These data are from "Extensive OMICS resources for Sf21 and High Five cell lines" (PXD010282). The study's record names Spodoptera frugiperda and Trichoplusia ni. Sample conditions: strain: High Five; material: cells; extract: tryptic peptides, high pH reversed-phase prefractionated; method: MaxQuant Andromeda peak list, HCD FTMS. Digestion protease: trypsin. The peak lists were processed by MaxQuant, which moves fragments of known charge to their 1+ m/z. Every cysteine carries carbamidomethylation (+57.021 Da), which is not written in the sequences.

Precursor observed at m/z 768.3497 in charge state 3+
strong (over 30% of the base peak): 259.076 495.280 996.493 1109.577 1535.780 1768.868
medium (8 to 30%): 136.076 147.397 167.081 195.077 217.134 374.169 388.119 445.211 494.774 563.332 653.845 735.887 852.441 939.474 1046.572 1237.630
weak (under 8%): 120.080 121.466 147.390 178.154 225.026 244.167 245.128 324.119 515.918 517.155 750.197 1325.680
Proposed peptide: EM[+15.9949]EEPFEASQIGSSAMPYKR [90%]
PTMs: oxidation on M2
Formula: C98H151N25O35S2
Precursor error: +1.2 ppm
Explained intensity: 59%
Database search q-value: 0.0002
Order taken from the database: E1-E4, P5-S9, S14-M16, P17-R20
Fragment matches:
120.080: immonium F
136.076: immonium Y
217.134: int(PF-CO)
245.128: int(PF)
259.076: b2-H2O
374.169: int(EPF)
388.119: b3-H2O
445.211: int(PFEA)
517.155: b4-H2O
563.332: y4
852.441: y7
939.474: y8
996.493: y9
1109.577: y10
1237.630: y11
1768.868: y16